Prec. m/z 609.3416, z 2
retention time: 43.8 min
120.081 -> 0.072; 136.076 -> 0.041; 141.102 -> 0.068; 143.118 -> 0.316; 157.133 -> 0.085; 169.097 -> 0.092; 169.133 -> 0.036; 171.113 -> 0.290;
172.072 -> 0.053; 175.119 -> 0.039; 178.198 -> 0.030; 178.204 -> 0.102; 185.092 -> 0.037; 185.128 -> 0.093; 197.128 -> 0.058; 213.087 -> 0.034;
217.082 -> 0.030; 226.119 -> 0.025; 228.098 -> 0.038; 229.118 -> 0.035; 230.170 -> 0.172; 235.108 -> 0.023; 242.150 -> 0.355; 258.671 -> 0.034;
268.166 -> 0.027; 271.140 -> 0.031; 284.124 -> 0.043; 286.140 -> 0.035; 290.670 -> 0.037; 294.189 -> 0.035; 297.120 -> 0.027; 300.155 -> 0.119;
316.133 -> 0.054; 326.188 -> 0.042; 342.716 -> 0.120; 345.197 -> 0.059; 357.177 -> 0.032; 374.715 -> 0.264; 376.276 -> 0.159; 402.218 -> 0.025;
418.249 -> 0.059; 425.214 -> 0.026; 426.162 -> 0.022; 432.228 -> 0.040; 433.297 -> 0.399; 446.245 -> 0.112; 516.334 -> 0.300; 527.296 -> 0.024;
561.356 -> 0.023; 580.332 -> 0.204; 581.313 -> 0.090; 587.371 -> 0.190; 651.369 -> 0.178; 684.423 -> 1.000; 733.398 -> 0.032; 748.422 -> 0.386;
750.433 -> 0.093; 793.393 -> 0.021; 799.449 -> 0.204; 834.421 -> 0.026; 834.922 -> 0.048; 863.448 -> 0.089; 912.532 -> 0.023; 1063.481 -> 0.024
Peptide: GIALDPAM[Oxidation]GK[TMT6plex]
Probability: 99%
Modifications: oxidation on M8 and a TMT 6/10/11-plex tag on K10 | Formula: C50[13C]4H93N12[15N]O16S | Calculated mass: 1216.6688 Da | Share of listed intensity explained: 71% | Bond coverage: 8 of 9 | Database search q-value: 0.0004 | Neutral mass: 1216.669 Da | Residues whose order the peaks leave open: G1-I2
Fragment ions: a2 at 143.118, b2 at 171.113, tag ion at 230.170, b3 at 242.150, internal DPA at 284.124, internal ALD at 300.155, internal PAM[Oxidation] at 316.133, y5-CH4SO 2+ at 342.716, y5 2+ at 374.715, y1 at 376.276, y6 2+ at 432.228, y2 at 433.297, y3-CH4SO at 516.334, y3 at 580.332, y4-CH4SO at 587.371, y4 at 651.369, y5-CH4SO at 684.423, y5 at 748.422, y6-CH4SO at 799.449, y6 at 863.448, y7-CH4SO at 912.532

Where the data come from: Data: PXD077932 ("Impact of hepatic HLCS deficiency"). The specimen is from Mus musculus. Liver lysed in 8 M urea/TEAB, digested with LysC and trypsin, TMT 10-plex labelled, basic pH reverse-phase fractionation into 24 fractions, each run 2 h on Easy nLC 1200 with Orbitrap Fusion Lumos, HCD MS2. The sample: run type: fraction series; material: liver; genotype: Hlcs floxed; time: 24 h fasted; tmt mix: eGFP-injected control and iCre-injected Hlcs liver knockout; fraction: 20. Enzyme: trypsin. Data were collected with HCD fragmentation on Orbitrap Fusion Lumos.